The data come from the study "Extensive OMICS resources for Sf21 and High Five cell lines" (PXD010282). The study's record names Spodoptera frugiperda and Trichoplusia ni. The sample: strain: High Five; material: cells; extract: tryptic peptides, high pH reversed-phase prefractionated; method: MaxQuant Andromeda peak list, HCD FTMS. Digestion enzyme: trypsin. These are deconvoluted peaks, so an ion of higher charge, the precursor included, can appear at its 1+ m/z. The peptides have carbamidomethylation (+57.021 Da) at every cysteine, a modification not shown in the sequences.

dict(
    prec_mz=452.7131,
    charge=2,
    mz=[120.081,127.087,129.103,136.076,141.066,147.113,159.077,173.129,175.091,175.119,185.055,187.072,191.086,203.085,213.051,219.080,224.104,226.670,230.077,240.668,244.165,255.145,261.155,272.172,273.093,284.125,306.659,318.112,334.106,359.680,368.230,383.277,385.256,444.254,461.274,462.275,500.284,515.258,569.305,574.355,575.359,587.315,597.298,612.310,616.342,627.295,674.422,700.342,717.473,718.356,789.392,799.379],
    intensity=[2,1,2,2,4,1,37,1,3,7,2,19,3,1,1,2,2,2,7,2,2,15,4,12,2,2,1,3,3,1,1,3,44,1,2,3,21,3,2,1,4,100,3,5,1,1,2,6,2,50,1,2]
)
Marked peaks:
a(2)	159.08
int AM-CO	175.09
y(1)	175.12
b(2)	187.07
int MS-CO	191.09
int AM	203.09
int MS	219.08
y(2)-NH3	255.15
y(2)	272.17
b(3)	318.11
int MSD	334.11
y(6) 2+	359.68
y(3)-NH3	368.23
y(3)	385.26
y(4)	500.28
y(5)-H2O	569.31
y(5)	587.32
y(6)-H2O	700.34
y(6)	718.36
y(7)	789.39
Peptide call: DAMSDLPR
Probability correct: 99%
Alternative assignments: none in contention
PTMs: none
Chemical formula: C36H61N11O14S
Error: -0.4 ppm
Backbone bonds with an ion: 7 of 7
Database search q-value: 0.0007
Measured neutral mass: 903.412 Da